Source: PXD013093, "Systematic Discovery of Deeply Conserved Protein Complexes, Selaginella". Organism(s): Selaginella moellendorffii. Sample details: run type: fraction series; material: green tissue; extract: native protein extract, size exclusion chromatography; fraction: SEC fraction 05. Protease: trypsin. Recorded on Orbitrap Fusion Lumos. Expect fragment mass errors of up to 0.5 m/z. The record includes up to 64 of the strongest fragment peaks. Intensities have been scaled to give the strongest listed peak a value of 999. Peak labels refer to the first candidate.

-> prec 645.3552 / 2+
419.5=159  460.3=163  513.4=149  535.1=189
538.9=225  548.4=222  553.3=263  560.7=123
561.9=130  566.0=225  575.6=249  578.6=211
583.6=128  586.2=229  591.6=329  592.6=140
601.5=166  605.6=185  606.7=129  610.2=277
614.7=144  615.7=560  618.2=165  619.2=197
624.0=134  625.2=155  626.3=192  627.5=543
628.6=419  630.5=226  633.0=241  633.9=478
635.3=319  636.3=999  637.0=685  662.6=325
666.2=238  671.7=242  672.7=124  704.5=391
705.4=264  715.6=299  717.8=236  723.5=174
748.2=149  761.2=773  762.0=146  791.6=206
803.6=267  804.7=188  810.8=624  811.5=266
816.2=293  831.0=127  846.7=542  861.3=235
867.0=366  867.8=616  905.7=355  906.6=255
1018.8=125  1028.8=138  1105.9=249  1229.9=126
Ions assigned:
575.6  y5
662.6  y6 +S
791.6  y7 +E
905.7  y8 +N
1018.8  y9 +L
1105.9  y10 +S
610.2  y11++ +L
715.6  b7
1028.8  b10 +SLL
636.3  prec-H2O++
906.6  y8 M+1
Potential peptides:
* ALSLNESSLLSR (confidence 99%)
Precursor mass error: -2.2 ppm | Bond coverage: 8 of 11 | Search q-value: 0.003 | Precursor neutral mass: 1288.696 Da | Stretches of unproven order: S8-L10, S11-R12